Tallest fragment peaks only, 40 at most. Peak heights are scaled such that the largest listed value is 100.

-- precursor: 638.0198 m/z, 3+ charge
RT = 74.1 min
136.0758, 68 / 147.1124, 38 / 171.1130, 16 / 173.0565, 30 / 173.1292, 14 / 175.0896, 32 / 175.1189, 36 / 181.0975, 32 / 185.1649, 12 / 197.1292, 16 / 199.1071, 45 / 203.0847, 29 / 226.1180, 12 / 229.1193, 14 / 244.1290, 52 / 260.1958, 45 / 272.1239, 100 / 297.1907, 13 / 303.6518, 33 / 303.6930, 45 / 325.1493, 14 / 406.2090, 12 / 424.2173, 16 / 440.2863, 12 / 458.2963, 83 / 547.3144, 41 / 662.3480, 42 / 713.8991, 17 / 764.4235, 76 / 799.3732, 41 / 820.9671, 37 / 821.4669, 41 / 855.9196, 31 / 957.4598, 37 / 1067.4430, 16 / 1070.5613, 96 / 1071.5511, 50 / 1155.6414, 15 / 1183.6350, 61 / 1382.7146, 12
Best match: DGVITNDNRITAALPTIK (confidence 90%)
PTMs: none
Formula: C82H142N24O28
Monoisotopic mass: 1911.0425 Da
Error: -2.6 ppm
Explained intensity: 37%
Source protein: Phosphoglycerate kinase (pgk, Q8DVV2)
Residues: 28-45
Organism: Streptococcus mutans
Observed mass: 1911.038 Da
Residues whose order the peaks leave open: D1-G2, N6-L14, P15-T16
What each peak is: {"147.1124": "y(1)", "260.1958": "y(2)", "458.2963": "y(4)", "713.8991": "y(13)++", "764.4235": "y(14)++", "820.9671": "y(15)++", "173.0565": "b(2)", "272.1239": "b(3)", "440.2863": "y(4)-H2O", "244.1290": "a(3)", "821.4669": "y(15)++ M+1"}

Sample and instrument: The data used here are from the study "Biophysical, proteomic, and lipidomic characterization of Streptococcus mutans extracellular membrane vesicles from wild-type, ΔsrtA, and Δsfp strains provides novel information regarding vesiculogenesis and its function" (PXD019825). Sample from Streptococcus mutans serotype C. Conditions of this sample: material: cytoplasmic membrane; medium: Terleckyj defined medium; genotype: wild type. The protein sample was treated with trypsin for digestion. The measurements were made on Q Exactive HF.